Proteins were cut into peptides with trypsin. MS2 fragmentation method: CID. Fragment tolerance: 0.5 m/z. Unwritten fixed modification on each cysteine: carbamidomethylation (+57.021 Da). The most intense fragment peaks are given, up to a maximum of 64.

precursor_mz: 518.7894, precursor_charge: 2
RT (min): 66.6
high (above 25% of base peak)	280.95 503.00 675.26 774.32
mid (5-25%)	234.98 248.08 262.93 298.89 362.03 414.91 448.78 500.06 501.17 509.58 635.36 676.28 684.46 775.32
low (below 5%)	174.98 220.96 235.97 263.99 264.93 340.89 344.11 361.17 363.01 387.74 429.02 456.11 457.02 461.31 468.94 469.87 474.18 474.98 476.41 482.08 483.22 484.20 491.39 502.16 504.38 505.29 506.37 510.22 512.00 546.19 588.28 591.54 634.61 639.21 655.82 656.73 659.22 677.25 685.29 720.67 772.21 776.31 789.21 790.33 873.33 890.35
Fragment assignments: 248.08 y2 +TK, 474.18 y4 +LL, 588.28 y5 +N, 675.26 y6 +S, 774.32 y7 +V, 387.74 y7(2+), 262.93 b2 +DF, 362.03 b3 +V, 789.21 b7, 890.35 b8 +T, 546.19 b5-NH3, 659.22 b6-NH3, 772.21 b7-NH3, 234.98 a2, 363.01 b3 13C, 775.32 y7 13C, 790.33 b7 13C
Top hit: DFVSNLLTK - confident, 99%
Modified residues: none
Formula: C47H77N11O15
Theoretical neutral mass: 1035.5601 Da
Precursor mass error: +4.0 ppm
Backbone bonds with an ion: 6 of 8
Observed mass: 1035.564 Da